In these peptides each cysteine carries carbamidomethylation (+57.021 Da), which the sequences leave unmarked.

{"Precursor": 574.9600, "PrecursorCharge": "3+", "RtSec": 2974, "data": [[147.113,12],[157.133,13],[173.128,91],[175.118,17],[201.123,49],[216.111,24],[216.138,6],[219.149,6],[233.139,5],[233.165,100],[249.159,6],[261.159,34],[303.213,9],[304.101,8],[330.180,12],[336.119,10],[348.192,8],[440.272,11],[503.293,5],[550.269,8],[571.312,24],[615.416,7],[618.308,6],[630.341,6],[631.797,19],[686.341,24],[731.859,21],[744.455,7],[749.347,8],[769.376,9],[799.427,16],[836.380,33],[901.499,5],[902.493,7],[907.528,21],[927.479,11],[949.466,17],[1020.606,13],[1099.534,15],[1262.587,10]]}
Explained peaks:
y1	147.113
int(LS-CO)	173.128
int(LS)	201.123
a2	233.165
b2	261.159
y2	303.213
b3-H2O	330.180
int(YGD)	336.119
b3	348.192
y3	440.272
y9++	550.269
y4	571.312
y10++	631.797
y5	686.341
y12++	731.859
y6	799.427
y7	927.479
y9	1099.534
y10	1262.587
Proposed peptide: FLSLYGDQIDMHRK
Est. probability: 99%
Calculated monoisotopic mass: 1721.8559 Da
Precursor error: +1.3 ppm
Intensity explained: 68%
Bonds covered: 11 of 13
Protein match: Isochorismatase domain-containing protein 1 (ISOC1, A6QLY4)
Taxon: Bos taurus
Observed mass: 1721.858 Da
Residues whose order the peaks leave open: F1-L2, G6-D7

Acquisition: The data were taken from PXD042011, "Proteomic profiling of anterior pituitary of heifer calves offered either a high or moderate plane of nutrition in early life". Species sampled: Bos taurus. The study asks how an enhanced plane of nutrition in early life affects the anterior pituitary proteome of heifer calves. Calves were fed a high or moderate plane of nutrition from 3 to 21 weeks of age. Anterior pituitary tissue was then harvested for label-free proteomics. Peptides were produced with trypsin as the protease. Note that the data were acquired on Q Exactive HF with HCD fragmentation.